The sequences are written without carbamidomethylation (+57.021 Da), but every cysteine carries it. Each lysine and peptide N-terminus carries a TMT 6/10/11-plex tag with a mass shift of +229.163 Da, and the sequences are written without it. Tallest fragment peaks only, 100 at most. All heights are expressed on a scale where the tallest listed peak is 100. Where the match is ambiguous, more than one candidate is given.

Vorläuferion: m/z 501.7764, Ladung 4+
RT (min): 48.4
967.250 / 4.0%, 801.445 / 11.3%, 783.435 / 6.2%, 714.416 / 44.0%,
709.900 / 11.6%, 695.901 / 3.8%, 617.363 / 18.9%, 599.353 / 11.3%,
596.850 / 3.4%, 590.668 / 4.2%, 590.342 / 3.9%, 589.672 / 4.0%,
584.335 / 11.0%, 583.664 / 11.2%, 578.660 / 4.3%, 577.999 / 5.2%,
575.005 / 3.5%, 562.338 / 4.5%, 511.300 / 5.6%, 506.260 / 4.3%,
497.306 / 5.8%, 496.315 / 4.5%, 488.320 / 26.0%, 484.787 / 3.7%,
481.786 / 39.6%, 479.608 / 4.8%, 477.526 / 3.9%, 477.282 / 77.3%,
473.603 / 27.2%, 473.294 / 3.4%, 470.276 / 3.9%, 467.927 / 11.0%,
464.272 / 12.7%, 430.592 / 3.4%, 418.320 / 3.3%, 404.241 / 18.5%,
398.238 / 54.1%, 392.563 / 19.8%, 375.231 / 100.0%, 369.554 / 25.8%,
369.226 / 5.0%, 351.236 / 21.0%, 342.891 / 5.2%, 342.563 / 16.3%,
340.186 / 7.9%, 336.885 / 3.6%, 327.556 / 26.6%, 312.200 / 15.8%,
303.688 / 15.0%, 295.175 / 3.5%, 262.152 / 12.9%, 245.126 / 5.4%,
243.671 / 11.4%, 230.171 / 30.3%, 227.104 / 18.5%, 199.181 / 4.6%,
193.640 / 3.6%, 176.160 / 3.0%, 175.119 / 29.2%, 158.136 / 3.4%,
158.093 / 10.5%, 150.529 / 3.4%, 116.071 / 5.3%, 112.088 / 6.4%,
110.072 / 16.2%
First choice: RQHKDS[+79.9663]PEILSR
Estimated confidence: confident, 99%
PTMs: phosphorylation on S6
Precursor error: +2.3 ppm
Backbone bonds with an ion: 8 of 11
Protein's organism: Mus musculus
Residues whose order the peaks leave open: Q2-K4
Marked peaks:
y1: 175.12
y2: 262.15
y4: 488.32
y5: 617.36
y6: 714.42
b1^2+: 193.64
b4^3+: 336.89
b5^2+: 562.34
b8^3+: 506.26
y1-NH3: 158.09
y2-NH3: 245.13
y5-H2O: 599.35
y7-H3PO4: 783.44
b2-H2O: 496.32
b2-NH3: 497.31
b6-H3PO4^2+: 596.85
b8-H3PO4^2+: 709.90
parent-H3PO4^4+: 477.28
internal-PE: 227.10
internal-PEI: 340.19
internal-KD: 473.29
immonium H: 110.07
immonium R-NH3: 112.09
intact tag: 230.17

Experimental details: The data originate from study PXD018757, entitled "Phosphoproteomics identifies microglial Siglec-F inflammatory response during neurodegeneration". Sample from Mus musculus. The sample: method: TMT labelled, phosphopeptide enrichment, LC-MS/MS. The protease used was trypsin. MS2 fragmentation method: HCD.